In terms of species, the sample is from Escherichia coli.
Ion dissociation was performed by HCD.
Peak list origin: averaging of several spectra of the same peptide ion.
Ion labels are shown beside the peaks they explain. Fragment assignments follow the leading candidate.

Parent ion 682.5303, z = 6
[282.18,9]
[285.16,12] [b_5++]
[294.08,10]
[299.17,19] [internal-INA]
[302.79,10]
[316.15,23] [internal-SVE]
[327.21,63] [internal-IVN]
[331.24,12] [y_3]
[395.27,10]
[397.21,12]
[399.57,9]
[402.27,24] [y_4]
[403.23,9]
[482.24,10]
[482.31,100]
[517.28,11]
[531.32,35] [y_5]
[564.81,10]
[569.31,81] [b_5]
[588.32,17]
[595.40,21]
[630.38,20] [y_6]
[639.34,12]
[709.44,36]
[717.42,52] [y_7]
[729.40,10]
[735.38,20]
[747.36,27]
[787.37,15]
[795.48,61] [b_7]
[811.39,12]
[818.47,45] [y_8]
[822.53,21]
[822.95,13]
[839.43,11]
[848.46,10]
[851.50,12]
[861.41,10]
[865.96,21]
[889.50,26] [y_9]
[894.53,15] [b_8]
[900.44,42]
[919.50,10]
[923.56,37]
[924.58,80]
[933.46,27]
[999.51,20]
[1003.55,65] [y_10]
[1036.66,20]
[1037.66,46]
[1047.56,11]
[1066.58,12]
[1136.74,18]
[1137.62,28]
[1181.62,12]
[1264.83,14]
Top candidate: SIRPDIIVNAAAHTAVDKAESEPEFAQLINATSVEAIAK (90%)
Modified residues: none
Share of listed intensity explained: 40%
Backbone bonds with an ion: 11 of 38
Taxon: Escherichia coli
Residues the ladder does not order: S1-D5, N9-I29, I37-K39